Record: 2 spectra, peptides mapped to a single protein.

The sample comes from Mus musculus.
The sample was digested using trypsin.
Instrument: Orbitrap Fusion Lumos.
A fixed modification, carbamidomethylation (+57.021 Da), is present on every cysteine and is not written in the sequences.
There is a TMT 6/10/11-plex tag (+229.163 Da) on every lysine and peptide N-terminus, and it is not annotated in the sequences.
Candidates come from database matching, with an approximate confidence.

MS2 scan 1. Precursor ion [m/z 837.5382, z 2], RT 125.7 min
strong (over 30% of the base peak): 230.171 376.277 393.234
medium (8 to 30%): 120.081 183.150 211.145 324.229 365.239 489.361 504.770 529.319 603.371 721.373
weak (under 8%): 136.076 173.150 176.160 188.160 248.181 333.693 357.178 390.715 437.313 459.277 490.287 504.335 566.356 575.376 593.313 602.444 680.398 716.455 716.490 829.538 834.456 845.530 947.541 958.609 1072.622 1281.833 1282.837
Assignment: YPLLLENIIK
Probability correct: 99%
Fragment ions: 230.171 = intact tag | 393.234 = b1 | 376.277 = y1 | 365.239 = a1 | 211.145 = internal PL | 489.361 = y2 | 603.371 = b3 | 324.229 = internal PLL | 183.150 = internal PL-CO | 716.455 = b4 | 716.490 = y4 | 490.287 = b2 | 845.530 = y5 | 1072.622 = b7 | 829.538 = b5 | 575.376 = a3 | 1282.837 = y9 isotope | 958.609 = y6 | 566.356 = internal PLLLE | 680.398 = internal PLLLEN | 1281.833 = y9 | 357.178 = internal LEN | 437.313 = internal PLLL | 136.076 = imm(Y) | 602.444 = y3

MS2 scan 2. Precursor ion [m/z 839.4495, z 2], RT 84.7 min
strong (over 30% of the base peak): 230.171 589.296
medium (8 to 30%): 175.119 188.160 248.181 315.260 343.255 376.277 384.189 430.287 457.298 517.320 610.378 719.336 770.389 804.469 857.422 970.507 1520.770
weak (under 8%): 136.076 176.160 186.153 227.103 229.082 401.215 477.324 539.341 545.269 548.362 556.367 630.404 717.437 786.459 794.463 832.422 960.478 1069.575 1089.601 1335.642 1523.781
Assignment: LSSLSSLGDSTPER
Probability correct: 99%
Fragment ions: 230.171 = intact tag | 589.296 = y5 | 175.119 = y1 | 343.255 = b1 | 384.189 = y3-NH3 | 315.260 = a1 | 430.287 = b2 | 517.320 = b3 | 804.469 = b6 | 717.437 = b5 | 1089.601 = b9 | 1335.642 = y13 | 401.215 = y3 | 630.404 = b4 | 786.459 = b6-H2O

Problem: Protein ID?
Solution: Rho guanine nucleotide exchange factor 11 (Arhgef11, Q68FM7).